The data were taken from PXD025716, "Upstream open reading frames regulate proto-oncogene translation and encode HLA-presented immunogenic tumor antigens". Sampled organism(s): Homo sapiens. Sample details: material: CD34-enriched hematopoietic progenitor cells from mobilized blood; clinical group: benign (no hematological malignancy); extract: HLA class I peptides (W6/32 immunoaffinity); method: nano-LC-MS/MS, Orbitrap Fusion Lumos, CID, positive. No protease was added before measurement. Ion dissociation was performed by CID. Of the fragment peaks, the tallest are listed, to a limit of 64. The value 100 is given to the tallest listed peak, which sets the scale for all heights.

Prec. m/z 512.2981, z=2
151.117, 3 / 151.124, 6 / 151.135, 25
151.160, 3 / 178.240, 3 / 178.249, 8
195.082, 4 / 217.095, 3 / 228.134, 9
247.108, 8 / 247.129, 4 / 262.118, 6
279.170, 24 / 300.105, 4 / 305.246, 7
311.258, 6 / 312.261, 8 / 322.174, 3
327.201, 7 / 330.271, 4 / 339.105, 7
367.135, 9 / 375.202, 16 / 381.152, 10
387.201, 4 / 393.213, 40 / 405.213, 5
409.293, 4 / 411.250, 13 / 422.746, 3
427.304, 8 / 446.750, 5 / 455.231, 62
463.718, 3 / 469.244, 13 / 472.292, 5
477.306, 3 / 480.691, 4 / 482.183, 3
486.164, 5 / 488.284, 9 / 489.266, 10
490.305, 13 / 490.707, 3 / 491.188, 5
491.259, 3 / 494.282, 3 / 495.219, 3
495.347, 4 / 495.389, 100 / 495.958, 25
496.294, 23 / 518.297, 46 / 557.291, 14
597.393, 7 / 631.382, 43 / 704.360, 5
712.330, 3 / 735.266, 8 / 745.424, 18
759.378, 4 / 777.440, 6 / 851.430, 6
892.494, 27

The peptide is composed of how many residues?
Length: 9 residues.

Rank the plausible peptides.
FLSGIINFI (prob. 98%)

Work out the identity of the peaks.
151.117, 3 unknown / 151.124, 6 unknown / 151.135, 25 unknown
151.160, 3 unknown / 178.240, 3 unknown / 178.249, 8 unknown
195.082, 4 unknown / 217.095, 3 unknown / 228.134, 9 unknown
247.108, 8 unknown / 247.129, 4 unknown / 262.118, 6 unknown
279.170, 24 y2 / 300.105, 4 unknown / 305.246, 7 unknown
311.258, 6 unknown / 312.261, 8 unknown / 322.174, 3 unknown
327.201, 7 unknown / 330.271, 4 unknown / 339.105, 7 unknown
367.135, 9 unknown / 375.202, 16 y3-H2O / 381.152, 10 unknown
387.201, 4 b4-H2O / 393.213, 40 y3 / 405.213, 5 b4
409.293, 4 unknown / 411.250, 13 unknown / 422.746, 3 unknown
427.304, 8 unknown / 446.750, 5 unknown / 455.231, 62 unknown
463.718, 3 unknown / 469.244, 13 unknown / 472.292, 5 unknown
477.306, 3 unknown / 480.691, 4 unknown / 482.183, 3 unknown
486.164, 5 unknown / 488.284, 9 y4-H2O / 489.266, 10 y4-NH3
490.305, 13 a5 / 490.707, 3 unknown / 491.188, 5 unknown
491.259, 3 unknown / 494.282, 3 unknown / 495.219, 3 unknown
495.347, 4 unknown / 495.389, 100 unknown / 495.958, 25 unknown
496.294, 23 unknown / 518.297, 46 b5 / 557.291, 14 unknown
597.393, 7 unknown / 631.382, 43 b6 / 704.360, 5 unknown
712.330, 3 unknown / 735.266, 8 unknown / 745.424, 18 b7
759.378, 4 unknown / 777.440, 6 unknown / 851.430, 6 unknown
892.494, 27 b8